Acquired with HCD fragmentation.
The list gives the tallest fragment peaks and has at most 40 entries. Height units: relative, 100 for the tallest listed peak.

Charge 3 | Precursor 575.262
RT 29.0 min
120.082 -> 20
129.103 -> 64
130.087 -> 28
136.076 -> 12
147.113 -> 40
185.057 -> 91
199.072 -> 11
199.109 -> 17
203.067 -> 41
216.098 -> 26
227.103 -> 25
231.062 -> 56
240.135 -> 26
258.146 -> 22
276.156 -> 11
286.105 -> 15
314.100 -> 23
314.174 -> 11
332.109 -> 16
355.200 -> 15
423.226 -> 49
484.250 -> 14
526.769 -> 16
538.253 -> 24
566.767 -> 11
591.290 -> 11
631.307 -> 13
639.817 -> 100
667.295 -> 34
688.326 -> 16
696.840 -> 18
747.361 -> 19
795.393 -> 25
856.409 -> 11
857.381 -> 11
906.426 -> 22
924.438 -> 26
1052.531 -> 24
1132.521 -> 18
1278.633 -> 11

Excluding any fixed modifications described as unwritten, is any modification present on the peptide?
The answer is no.

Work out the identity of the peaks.
147.11 -> y1 +K; 276.16 -> y2 +E; 423.23 -> y3 +F; 538.25 -> y4 +D; 667.30 -> y5 +E; 795.39 -> y6 +K; 924.44 -> y7 +E; 1052.53 -> y8 +K; 526.77 -> y8++; 591.29 -> y9++ +E; 1278.63 -> y10 +P; 639.82 -> y10++; 696.84 -> y11++ +N; 747.36 -> y12++ +T; 231.06 -> b2 +DD; 332.11 -> b3 +T; 129.10 -> y1-H2O; 130.09 -> y1-NH3; 258.15 -> y2-H2O; 906.43 -> y7-H2O; 631.31 -> y10-NH3++; 688.33 -> y11-NH3++; 314.10 -> b3-H2O; 203.07 -> a2; 199.11 -> PE-CO internal; 216.10 -> TN internal; 227.10 -> PE internal; 355.20 -> PEK internal; 120.08 -> imm(F)

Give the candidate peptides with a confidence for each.
1. DDTNPEKEKEDFEK (very high)

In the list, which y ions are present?
y1, y2, y3, y4, y5, y6, y7, y8, y9, y10, y11 and y12.

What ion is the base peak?
Ion y10++ is the peak at m/z 639.817: the last 10 residues (PEKEKEDFEK), charge 2+.

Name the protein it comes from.
Bifunctional glutamate/proline--tRNA ligase (EPRS1, P07814), residues 237 to 250.